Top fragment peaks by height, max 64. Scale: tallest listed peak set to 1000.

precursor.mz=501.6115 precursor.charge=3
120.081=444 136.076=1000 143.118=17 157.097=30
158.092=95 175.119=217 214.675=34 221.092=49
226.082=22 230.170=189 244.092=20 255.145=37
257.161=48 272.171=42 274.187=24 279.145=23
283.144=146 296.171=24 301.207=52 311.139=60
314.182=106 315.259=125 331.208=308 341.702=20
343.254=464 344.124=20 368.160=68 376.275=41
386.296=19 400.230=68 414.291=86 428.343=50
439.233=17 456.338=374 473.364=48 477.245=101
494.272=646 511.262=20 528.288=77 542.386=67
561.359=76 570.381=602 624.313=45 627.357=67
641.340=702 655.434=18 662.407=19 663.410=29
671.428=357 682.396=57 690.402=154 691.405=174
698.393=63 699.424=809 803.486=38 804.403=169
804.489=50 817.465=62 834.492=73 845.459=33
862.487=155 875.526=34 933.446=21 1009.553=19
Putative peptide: [TMT6plex]-LINEYFYGVR, probability 0.99
PTMs: a TMT 6/10/11-plex tag on the N-terminus
Precursor error: -0.4 ppm
Backbone bonds with an ion: 9 of 9
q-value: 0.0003
Source protein: Ryanodine receptor (RyR, Q24498)
Residues: 1528-1537
Taxon: Drosophila melanogaster
Observed mass: 1501.813 Da
Stretches of unproven order: none
Annotated peaks: immonium F at 120.081; immonium Y at 136.076; int. GV at 157.097; y(1)-NH3 at 158.092; y(1) at 175.119; int. YG at 221.092; int. NE-H2O at 226.082; intact tag at 230.170; int. NE at 244.092; y(2)-NH3 at 257.161; y(2) at 274.187; int. YF-CO at 283.144; int. YF at 311.139; y(3)-NH3 at 314.182; a(1) at 315.259; y(3) at 331.208; b(1) at 343.254; int. FYG at 368.160; a(2) at 428.343; b(2) at 456.338; y(4)-NH3 at 477.245; y(4) at 494.272; a(3) at 542.386; b(3) at 570.381; y(5)-NH3 at 624.313; y(5) at 641.340; a(4) at 671.428; b(4)-NH3 at 682.396; b(4) at 699.424; y(6) at 804.403; a(5) at 834.492; b(5)-NH3 at 845.459; b(5) at 862.487; y(7) at 933.446; b(6) at 1009.553

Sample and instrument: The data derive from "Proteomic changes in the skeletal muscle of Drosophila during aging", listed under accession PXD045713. Sample organism: Drosophila melanogaster. Sample details: run type: fraction series; strain: w1118; material: thorax (skeletal muscle), male; mixed conditions: age 1 week and 8 weeks; fraction: 9. Peptides were produced with trypsin as the protease. Mass spectrometer Orbitrap Fusion, fragmentation HCD.